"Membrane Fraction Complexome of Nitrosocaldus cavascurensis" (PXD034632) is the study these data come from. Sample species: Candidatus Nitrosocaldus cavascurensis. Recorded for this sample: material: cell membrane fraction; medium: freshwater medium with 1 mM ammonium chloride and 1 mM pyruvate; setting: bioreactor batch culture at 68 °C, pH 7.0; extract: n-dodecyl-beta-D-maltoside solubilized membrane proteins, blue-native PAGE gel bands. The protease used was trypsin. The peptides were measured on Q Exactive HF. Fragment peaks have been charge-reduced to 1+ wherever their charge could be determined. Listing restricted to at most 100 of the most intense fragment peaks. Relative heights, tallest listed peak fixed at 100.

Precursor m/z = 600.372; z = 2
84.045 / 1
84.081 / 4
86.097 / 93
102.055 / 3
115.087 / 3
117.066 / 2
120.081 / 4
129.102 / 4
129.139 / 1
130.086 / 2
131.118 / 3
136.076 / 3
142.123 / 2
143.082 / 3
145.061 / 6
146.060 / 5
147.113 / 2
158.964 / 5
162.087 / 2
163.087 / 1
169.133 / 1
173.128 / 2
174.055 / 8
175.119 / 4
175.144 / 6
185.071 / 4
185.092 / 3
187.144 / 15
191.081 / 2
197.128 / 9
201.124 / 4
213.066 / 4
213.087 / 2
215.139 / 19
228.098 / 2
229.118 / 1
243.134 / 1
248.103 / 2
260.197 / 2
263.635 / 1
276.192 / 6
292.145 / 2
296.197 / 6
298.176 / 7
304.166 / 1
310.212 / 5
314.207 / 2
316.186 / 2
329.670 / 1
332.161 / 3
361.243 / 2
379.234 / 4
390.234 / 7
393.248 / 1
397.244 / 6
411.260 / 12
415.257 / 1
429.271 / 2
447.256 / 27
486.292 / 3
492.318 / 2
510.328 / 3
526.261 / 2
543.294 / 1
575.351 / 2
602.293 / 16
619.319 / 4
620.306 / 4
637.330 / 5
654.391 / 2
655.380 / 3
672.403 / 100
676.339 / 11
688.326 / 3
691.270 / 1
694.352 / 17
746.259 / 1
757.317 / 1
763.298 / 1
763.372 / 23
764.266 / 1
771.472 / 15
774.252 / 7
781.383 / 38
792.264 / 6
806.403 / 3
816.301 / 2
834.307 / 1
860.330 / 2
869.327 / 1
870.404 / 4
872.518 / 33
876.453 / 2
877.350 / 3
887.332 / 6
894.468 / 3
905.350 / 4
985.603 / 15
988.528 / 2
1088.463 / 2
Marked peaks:
86.097  immonium L/I
173.128  int. TV-CO
175.119  y(1)
185.092  int. PS
187.144  a(2)
197.128  b(2)-H2O
201.124  int. TV
215.139  b(2)
296.197  int. ITV-H2O
298.176  int. TVP
310.212  b(3)-H2O
314.207  int. ITV
316.186  int. TIT
411.260  b(4)-H2O
415.257  int. TITV
429.271  b(4)
510.328  b(5)-H2O
575.351  y(5)
654.391  y(6)-H2O
655.380  y(6)-NH3
672.403  y(6)
771.472  y(7)
872.518  y(8)
985.603  y(9)
Peptide: LTITVPSTVIR
Chance of being right: 0.99
Modifications: none
Molecular formula: C54H98N14O16
Monoisotopic mass: 1198.7285 Da
Bond coverage: 6 of 10
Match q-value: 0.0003
Organism: Candidatus Nitrosocaldus
Neutral mass: 1198.729 Da
Order not fixed by the main ion series: L1-T2, S7-I10